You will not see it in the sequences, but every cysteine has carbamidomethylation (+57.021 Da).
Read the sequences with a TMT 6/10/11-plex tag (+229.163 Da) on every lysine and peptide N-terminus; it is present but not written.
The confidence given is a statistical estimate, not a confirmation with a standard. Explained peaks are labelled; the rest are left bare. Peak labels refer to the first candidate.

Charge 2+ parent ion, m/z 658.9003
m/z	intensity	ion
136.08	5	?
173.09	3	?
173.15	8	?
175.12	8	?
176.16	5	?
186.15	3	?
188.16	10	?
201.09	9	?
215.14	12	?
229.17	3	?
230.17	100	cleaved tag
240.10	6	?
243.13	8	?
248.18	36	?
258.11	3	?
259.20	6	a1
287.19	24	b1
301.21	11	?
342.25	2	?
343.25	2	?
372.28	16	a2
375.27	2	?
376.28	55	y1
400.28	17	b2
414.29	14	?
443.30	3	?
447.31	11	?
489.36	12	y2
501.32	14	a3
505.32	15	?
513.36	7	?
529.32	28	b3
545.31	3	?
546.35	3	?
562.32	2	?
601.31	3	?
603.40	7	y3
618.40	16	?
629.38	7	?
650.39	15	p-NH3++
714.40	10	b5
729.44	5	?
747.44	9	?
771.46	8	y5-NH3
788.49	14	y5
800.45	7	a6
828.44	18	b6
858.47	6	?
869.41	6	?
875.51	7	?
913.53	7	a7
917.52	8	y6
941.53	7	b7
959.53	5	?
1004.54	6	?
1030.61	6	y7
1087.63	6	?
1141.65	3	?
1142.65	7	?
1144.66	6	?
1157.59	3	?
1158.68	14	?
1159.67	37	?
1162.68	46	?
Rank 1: GLEQGNLK
Certainty: 99%
Other contenders: -
PTMs: only the fixed ones
Share of listed intensity explained: 50%
Cleavages seen: 6 of 7
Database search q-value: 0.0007
Taxon: Homo sapiens
Measured neutral mass: 1315.786 Da
Residues the ladder does not order: Q4-G5

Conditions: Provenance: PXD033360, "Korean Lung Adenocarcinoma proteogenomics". The sample comes from Homo sapiens. Conditions of this sample: material: lung tissue; clinical group: never-smoker lung adenocarcinoma without EGFR or ALK alteration; extract: tryptic peptides, high-pH reversed-phase fraction, global proteome; fraction: 20. Proteins were subjected to digestion with trypsin. Spectra were acquired by HCD fragmentation; the instrument was Q Exactive.